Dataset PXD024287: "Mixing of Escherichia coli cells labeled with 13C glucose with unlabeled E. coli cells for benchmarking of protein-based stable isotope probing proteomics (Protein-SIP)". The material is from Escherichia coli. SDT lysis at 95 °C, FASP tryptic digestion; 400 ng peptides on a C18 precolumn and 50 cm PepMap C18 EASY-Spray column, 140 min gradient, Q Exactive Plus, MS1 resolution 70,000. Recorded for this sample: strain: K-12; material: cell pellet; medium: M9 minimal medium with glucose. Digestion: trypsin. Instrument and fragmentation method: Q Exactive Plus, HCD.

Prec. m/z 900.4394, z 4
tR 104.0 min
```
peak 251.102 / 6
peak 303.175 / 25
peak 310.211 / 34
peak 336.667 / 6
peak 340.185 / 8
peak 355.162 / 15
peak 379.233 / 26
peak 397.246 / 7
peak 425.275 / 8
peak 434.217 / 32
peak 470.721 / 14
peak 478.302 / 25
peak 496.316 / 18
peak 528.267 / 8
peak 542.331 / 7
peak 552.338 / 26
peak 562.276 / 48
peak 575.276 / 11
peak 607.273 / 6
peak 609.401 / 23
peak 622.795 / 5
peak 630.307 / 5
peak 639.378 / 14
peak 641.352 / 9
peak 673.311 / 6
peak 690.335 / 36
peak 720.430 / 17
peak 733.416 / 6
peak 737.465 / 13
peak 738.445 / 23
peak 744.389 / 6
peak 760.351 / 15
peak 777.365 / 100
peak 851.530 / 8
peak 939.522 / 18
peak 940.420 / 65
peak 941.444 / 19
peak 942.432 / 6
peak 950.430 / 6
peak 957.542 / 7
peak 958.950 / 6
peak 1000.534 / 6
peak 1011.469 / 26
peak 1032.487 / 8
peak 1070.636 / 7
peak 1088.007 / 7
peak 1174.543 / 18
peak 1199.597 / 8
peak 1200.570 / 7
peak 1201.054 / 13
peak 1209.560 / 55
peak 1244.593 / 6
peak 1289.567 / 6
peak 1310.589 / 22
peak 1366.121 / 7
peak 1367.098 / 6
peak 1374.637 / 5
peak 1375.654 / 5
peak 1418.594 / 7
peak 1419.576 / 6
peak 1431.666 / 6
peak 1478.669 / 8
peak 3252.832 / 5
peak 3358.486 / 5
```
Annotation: y2 +QR at 303.175; y3 +M at 434.217; y4 +Q at 562.276; y5 +Q at 690.335; y6 +S at 777.365; y7 +Y at 940.420; y7²⁺ at 470.721; y8 +A at 1011.469; y9 +Y at 1174.543; y10 +D at 1289.567; y11 +E at 1418.594; y15²⁺ at 958.950; y16²⁺ +F at 1032.487; y19²⁺ +PEQ at 1209.560; y21²⁺ +SD at 1310.589; y22²⁺ +Q at 1374.637; b3 +LEP at 340.185; b5 +IV at 552.338; b6 +S at 639.378; b7 +V at 738.445; b8 +L at 851.530; y5-NH3 at 673.311; y6-NH3 at 760.351; y15-NH3²⁺ at 950.430; y17-NH3²⁺ at 1088.007; y19-H2O²⁺ at 1200.570; y19-NH3²⁺ at 1201.054; y22-NH3²⁺ at 1366.121; b7-H2O at 720.430; int. YS at 251.102; int. PIV at 310.211; int. PEQ at 355.162; int. PIVS at 397.246; int. PIVSV at 496.316; int. PIVSVL at 609.401
Assignment: LEPIVSVLQSDPEQFEQLKEDYAYSQQMQR (prob. 0.99)
PTMs: none | Error: -0.3 ppm | Backbone bonds with an ion: 19 of 29 | Protein: Chromosome partition protein MukB (mukB, Q8XDG0) | Protein positions: 922-951 | Taxon: Escherichia coli | Observed mass: 3597.728 Da